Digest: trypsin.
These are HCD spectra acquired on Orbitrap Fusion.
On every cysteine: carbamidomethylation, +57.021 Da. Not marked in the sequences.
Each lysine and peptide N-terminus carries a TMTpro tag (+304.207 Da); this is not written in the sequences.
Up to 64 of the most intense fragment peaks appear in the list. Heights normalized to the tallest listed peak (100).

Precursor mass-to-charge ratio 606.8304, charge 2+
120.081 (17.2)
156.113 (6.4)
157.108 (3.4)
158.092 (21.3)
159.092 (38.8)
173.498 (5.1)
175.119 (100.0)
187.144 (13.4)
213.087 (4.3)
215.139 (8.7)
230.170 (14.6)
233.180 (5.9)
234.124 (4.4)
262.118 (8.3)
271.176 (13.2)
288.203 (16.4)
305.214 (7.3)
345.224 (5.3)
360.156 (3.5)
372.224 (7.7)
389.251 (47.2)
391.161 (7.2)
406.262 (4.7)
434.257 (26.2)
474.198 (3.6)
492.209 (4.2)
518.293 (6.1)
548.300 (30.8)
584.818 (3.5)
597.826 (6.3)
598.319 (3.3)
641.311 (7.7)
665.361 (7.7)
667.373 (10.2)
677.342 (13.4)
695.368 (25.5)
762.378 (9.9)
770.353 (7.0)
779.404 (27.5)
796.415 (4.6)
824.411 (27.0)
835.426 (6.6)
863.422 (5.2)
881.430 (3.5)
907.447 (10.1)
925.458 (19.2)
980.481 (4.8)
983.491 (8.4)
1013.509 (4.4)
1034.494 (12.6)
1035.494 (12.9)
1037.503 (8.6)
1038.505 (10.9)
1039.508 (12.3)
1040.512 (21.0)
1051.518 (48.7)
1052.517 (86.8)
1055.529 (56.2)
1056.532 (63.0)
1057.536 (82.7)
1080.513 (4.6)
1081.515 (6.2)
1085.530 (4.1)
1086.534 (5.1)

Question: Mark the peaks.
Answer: 175.119: y1 +R | 288.203: y2 +L | 389.251: y3 +T | 518.293: y4 +E | 665.361: y5 +F | 779.404: y6 +N | 434.257: b1 +E | 548.300: b2 +N | 695.368: b3 +F | 824.411: b4 +E | 925.458: b5 +T | 157.108: y1-18 | 158.092: y1-17 | 271.176: y2-17 | 372.224: y3-17 | 762.378: y6-17 | 907.447: b5-18 | 406.262: a1 | 667.373: a3 | 796.415: a4 | 597.826: p-18^2+ | 598.319: p-17^2+ | 187.144: internal TL-28 | 215.139: internal TL | 234.124: internal NF-28 | 262.118: internal NF | 391.161: internal NFE | 492.209: internal NFET | 120.081: imm. F | 305.214: cleaved tag

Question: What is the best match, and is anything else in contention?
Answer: ENFETLR
Confidence in the match: 0.99

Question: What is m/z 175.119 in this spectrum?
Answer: The ion observed at m/z 175.119 is y1. It represents the last residue (R), charge 1+.

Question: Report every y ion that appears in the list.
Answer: y1, y2, y3, y4, y5 and y6.

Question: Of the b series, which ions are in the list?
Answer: b1, b2, b3, b4 and b5.

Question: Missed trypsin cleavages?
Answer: Missed cleavages: none.